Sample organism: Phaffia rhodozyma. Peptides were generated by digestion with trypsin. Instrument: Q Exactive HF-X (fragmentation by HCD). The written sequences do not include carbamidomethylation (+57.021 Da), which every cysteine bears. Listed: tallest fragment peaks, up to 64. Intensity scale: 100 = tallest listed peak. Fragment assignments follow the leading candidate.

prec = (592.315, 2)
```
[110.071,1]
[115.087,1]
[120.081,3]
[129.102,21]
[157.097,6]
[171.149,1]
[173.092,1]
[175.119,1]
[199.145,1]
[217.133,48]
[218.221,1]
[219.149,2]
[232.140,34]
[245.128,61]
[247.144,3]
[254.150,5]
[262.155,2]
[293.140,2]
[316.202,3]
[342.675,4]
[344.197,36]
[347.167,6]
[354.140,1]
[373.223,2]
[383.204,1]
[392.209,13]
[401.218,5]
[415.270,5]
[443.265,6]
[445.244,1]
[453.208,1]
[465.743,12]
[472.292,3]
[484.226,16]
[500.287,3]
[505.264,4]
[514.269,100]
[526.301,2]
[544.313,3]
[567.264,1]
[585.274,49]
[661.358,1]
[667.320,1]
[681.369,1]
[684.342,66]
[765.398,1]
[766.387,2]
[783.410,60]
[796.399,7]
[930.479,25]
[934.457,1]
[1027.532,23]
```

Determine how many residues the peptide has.
Number of residues: 11.

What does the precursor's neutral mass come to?
Applying (m/z − 1.00728) × 2 yields 1182.615 Da.

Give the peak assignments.
175.119 y1 +R, 232.140 y2 +G, 347.167 y3 +D, 484.226 y4 +H, 585.274 y5 +T, 293.140 y5++, 684.342 y6 +V, 342.675 y6++, 783.410 y7 +V, 392.209 y7++, 930.479 y8 +F, 465.743 y8++, 1027.532 y9 +P, 514.269 y9++, 157.097 b2 +GV, 254.150 b3 +P, 401.218 b4 +F, 500.287 b5 +V, 567.264 y5-H2O, 667.320 y6-NH3, 765.398 y7-H2O, 766.387 y7-NH3, 383.204 b4-H2O, 129.102 a2, 373.223 a4, 472.292 a5, 171.149 int VV-CO, 199.145 int VV, 217.133 int PF-CO, 219.149 int FV-CO, 245.128 int PF, 247.144 int FV, 344.197 int VPF, 354.140 int THD, 443.265 int VPFV, 453.208 int VTHD, 544.313 int PFVVT, 681.369 int PFVVTH, 110.071 Imm-H, 120.081 Imm-F

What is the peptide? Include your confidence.
GVPFVVTHDGR (confidence 99%)

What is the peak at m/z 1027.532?
Ion: y9. m/z: 1027.532. Corresponds to the last 9 residues (PFVVTHDGR), charge 1+.